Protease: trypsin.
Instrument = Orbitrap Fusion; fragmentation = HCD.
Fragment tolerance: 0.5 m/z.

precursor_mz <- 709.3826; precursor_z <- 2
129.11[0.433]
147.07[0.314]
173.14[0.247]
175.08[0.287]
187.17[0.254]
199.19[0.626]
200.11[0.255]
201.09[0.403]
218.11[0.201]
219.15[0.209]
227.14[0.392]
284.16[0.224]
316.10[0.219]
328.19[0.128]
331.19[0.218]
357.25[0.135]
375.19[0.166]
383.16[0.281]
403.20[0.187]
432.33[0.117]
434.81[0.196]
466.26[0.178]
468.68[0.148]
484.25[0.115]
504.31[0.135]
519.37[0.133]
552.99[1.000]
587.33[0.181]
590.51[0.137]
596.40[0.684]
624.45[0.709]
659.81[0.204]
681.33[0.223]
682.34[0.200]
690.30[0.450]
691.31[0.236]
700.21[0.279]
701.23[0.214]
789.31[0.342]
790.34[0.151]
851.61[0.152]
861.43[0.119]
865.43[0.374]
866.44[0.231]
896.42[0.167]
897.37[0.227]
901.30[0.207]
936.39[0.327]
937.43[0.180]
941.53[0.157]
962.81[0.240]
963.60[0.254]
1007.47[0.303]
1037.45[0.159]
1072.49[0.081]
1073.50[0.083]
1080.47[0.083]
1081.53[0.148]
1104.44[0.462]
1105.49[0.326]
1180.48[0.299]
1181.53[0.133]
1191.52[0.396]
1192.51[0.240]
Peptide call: ILSPAFVSHYAGR
Posterior probability: 99%
Molecular formula: C66H100N18O17
Precursor error: -0.5 ppm
Matched intensity: 45%
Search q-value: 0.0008
Measured neutral mass: 1416.751 Da
Stretches of unproven order: S8-H9, Y10-G12
Explained peaks: 175.08 [y1], 199.19 [a2], 227.14 [b2], 383.16 [a4], 466.26 [y4], 468.68 [y8²⁺], 504.31 [y9²⁺], 552.99 [y10²⁺], 596.40 [y11²⁺], 690.30 [y6], 691.31 [y6 isotope], 700.21 [prec-H2O²⁺], 789.31 [y7], 790.34 [y7 isotope], 936.39 [y8], 937.43 [y8 isotope], 1007.47 [y9], 1104.44 [y10], 1105.49 [y10 isotope], 1191.52 [y11], 1192.51 [y11 isotope]